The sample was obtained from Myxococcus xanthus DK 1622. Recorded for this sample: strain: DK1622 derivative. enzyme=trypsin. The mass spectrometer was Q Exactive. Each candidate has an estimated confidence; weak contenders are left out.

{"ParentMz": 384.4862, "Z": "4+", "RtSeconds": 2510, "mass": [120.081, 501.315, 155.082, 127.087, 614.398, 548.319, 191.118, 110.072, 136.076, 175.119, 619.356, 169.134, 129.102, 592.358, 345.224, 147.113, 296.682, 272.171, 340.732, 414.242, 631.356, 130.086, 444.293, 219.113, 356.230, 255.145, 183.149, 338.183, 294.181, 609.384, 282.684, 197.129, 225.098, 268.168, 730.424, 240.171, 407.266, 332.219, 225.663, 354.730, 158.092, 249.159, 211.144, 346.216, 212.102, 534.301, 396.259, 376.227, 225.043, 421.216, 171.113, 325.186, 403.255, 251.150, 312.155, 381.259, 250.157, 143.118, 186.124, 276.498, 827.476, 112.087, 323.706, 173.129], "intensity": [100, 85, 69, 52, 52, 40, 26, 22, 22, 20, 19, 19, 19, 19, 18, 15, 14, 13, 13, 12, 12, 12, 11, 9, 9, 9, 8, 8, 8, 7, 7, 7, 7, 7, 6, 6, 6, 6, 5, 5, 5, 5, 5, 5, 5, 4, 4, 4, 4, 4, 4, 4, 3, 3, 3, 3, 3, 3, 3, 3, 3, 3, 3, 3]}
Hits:
1. KRLPNVPVSHLFK, 99%
Formula: C72H119N21O16 | Mass error: +0.9 ppm | Matched intensity: 33% | Taxon: Myxococcus xanthus | Observed mass: 1533.916 Da
Explained peaks:
m/z 147.113: y1
m/z 294.181: y2
m/z 407.266: y3
m/z 631.356: y5
m/z 730.424: y6
m/z 827.476: y7
m/z 414.242: y7 2+
m/z 276.498: y7 3+
m/z 609.384: b5
m/z 354.730: b6 2+
m/z 403.255: b7 2+
m/z 129.102: y1-H2O
m/z 130.086: y1-NH3
m/z 381.259: b3-NH3
m/z 592.358: b5-NH3
m/z 296.682: b5-NH3 2+
m/z 346.216: b6-NH3 2+
m/z 325.186: int. LPN
m/z 338.183: int. SHL
m/z 534.301: int. PVSHL
m/z 110.072: immonium H
m/z 112.087: immonium R-NH3
m/z 120.081: immonium F